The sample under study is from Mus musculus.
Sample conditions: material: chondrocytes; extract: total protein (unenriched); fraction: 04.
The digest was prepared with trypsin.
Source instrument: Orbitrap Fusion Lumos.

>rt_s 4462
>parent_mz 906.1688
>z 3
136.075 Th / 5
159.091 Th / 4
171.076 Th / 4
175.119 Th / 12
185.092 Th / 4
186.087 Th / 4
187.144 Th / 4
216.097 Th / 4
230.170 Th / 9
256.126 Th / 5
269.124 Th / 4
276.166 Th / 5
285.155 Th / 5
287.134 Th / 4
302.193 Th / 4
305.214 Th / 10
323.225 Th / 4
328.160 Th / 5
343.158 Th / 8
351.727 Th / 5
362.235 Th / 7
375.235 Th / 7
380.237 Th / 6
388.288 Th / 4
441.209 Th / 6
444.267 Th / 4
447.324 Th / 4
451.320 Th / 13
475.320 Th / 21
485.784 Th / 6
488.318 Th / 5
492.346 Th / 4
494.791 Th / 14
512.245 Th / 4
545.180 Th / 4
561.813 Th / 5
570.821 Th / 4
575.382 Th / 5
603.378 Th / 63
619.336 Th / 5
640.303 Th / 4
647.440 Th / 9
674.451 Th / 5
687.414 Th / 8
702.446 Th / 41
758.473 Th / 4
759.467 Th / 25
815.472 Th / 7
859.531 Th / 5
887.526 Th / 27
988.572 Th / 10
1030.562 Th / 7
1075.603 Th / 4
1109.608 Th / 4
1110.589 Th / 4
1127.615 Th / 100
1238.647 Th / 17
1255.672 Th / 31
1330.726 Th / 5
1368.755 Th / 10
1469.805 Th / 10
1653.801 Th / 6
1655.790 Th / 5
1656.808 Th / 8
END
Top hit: [+304.2071]-GLQVGQTSTATIQPSQQAQIVTR
How sure: confident, 99%
Other possibilities: none
PTMs: a TMTpro tag on the N-terminus
Formula: C109[13C]7H199N33[15N]2O39
Backbone bonds with an ion: 19 of 22
Species: Mus musculus
Precursor neutral mass: 2715.485 Da
Labelled peaks:
1127.62  y10
603.38  b3
702.45  b4
1255.67  y11
887.53  b6
759.47  b5
475.32  b2
1238.65  y11-NH3
175.12  y1
988.57  b7
1469.81  y13
305.21  cleaved tag
1368.76  y12
687.41  y6
362.24  b1
815.47  y7
375.24  y3
1030.56  y9
441.21  internal QPSQ
488.32  y4
674.45  a4
285.16  internal QVG
575.38  a3
859.53  a6
276.17  y2
1330.73  b11-H2O
328.16  internal QQA
619.34  y11-H2O 2+
185.09  internal PS
287.13  internal GQT
512.25  internal PSQQA
186.09  internal GQ
216.10  internal SQ
269.12  internal GQT-H2O
640.30  internal PSQQAQ
1109.61  y10-H2O
1075.60  b8
1110.59  y10-NH3
447.32  a2